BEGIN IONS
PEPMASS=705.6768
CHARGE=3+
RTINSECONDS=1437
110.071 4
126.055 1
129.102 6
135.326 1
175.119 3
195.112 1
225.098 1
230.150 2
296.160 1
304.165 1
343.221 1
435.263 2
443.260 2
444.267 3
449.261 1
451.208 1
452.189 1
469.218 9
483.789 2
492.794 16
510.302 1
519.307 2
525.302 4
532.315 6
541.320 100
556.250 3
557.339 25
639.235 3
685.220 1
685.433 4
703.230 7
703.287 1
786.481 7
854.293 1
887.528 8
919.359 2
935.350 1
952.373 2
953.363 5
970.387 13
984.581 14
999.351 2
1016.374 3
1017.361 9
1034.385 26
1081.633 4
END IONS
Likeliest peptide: W(diox)LHSM(ox)TDDPPTTKPLTAR (very likely)
Intensity explained: 86% | Backbone bonds with an ion: 11 of 17 | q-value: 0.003 | Source protein: NADH dehydrogenase [ubiquinone] 1 alpha subcomplex subunit 12 (NDUFA12, Q9UI09) | Taxon: Homo sapiens | Observed mass: 2114.009 Da | Residues the ladder does not order: W1-H3, T6-D7, P14-A17
Fragment annotation: y1 = 175.119, y5 = 557.339, y6 = 685.433, y6^2 = 343.221, y7 = 786.481, y8 = 887.528, y8^2 = 444.267, y9 = 984.581, y9^2 = 492.794, y10 = 1081.633, y10^2 = 541.320, b3 = 469.218, b4 = 556.250, b5 = 703.287, b7 = 919.359, b8 = 1034.385, y4-NH3 = 443.260, y8-H2O^2 = 435.263, y9-H2O^2 = 483.789, y10-H2O^2 = 532.315, b3-H2O = 451.208, b8-CH4SO = 970.387, b8-H2O = 1016.374, a2 = 304.165, int(PP) = 195.112, int(HS) = 225.098, int(TK) = 230.150, int(PPT) = 296.160, int(PPTTK) = 525.302, H immonium = 110.071

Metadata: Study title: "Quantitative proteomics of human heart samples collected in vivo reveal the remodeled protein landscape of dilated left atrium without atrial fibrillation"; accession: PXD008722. Sample from Homo sapiens. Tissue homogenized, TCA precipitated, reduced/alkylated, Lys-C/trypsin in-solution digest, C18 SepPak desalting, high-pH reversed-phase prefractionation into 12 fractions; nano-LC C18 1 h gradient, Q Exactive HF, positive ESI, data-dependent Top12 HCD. Experimental condition: material: right atrium biopsy; clinical group: mitral valve regurgitation; fraction: 2. Protease: trypsin. Fragmentation type: HCD.